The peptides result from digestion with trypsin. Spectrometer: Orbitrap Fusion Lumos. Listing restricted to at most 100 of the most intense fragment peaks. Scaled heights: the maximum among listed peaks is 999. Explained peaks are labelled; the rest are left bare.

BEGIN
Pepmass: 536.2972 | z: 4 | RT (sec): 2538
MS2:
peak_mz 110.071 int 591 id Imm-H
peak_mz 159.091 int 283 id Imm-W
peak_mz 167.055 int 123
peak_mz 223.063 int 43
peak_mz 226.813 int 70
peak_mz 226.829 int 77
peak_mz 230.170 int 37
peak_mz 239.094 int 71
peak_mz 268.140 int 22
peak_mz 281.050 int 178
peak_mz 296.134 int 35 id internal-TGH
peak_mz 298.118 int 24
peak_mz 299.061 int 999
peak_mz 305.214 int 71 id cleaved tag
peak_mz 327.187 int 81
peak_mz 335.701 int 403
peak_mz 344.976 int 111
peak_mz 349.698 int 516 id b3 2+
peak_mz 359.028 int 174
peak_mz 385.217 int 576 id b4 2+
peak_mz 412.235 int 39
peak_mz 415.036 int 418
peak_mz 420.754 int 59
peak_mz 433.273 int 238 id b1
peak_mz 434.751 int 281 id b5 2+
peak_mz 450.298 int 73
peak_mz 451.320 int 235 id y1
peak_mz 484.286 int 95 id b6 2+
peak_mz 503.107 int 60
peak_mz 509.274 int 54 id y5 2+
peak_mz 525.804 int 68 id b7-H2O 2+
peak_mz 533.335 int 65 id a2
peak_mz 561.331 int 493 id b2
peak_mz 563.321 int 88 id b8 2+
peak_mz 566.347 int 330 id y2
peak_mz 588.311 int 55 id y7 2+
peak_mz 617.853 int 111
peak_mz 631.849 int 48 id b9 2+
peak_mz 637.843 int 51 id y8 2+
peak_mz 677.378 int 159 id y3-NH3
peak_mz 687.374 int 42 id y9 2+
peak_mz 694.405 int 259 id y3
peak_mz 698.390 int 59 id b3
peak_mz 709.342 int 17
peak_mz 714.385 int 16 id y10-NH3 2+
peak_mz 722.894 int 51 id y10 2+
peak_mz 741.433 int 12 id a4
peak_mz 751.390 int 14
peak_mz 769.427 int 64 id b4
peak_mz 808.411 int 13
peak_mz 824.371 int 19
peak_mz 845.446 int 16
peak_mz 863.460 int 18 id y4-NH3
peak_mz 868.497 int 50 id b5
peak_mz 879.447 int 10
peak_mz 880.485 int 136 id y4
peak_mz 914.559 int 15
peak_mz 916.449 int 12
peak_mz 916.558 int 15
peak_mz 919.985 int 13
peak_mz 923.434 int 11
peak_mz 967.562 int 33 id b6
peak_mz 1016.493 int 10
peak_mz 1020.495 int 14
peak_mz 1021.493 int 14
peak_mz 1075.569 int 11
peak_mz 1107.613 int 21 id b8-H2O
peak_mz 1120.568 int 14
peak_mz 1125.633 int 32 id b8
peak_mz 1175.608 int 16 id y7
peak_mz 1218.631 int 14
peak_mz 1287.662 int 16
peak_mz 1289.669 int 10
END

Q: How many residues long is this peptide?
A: It contains 13 residues.

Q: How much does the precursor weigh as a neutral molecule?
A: Subtract 1.00728 from the m/z and multiply the result by 4: 2141.160 Da.

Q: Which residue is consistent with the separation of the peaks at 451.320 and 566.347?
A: Spacing 115.027 -> aspartate (D), residue mass 115.027.

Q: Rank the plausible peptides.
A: [+304.2071]-QQHAVVTGHWQDK[+304.2071]
Probability correct: 99%

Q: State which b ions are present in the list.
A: b1, b2, b3, b4, b5, b6, b8 and b9.

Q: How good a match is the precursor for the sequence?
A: The calculated m/z equals 536.2980; accordingly, the error equals -1.4 ppm.

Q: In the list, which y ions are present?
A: y1, y2, y3, y4, y5, y7, y8, y9 and y10.